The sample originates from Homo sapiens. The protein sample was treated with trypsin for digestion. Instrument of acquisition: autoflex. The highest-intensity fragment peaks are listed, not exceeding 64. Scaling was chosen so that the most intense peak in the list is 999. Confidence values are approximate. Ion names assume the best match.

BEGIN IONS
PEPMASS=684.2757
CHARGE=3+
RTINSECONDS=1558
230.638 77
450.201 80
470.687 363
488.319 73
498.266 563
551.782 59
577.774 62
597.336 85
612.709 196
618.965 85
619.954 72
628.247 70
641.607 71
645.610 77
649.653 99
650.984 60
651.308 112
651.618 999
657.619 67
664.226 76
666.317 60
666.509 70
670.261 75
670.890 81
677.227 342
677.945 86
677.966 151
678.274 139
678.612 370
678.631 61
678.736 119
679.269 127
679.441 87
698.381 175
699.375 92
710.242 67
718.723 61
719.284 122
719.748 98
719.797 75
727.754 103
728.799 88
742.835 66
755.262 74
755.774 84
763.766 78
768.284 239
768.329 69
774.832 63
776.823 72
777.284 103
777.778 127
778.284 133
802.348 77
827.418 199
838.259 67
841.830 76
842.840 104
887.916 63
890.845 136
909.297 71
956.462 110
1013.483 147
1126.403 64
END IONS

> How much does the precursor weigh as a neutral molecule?
2049.805 Da, from (m/z − 1.00728) × 3.

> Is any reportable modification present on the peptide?
Yes, list phosphorylation on S4 and phosphorylation on S6.

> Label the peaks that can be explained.
498.266 is y4 | 597.336 is y5 +V | 698.381 is y6 +T | 827.418 is y7 +E | 956.462 is y8 +E | 1013.483 is y9 +G | 230.638 is b3++ +RRF | 909.297 is b6 +S[+79.9663]DS[+79.9663] | 612.709 is b9++ +EGE | 677.227 is b10++ +E | 727.754 is b11++ +T | 777.284 is b12++ +V | 470.687 is b7-H3PO4++ | 628.247 is b10-H3PO4++ | 768.284 is b12-H2O++ | 776.823 is b13-H3PO4++ | 651.618 is prec-H3PO4+++ | 678.274 is prec-H2O+++ | 678.612 is prec-NH3+++

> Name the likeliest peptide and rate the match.
* RRFS[+79.9663]DS[+79.9663]EGEETVPEPR (prob. 99%)

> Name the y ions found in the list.
y4, y5, y6, y7, y8 and y9.

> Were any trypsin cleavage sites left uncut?
The number of missed sites is 2: after R1 and R2.

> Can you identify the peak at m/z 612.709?
What appears at m/z 612.709 is b9++, namely the first 9 residues (RRFSDSEGE), charge 2+.

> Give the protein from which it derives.
Battenin (CLN3, Q13286), residues 9 to 24.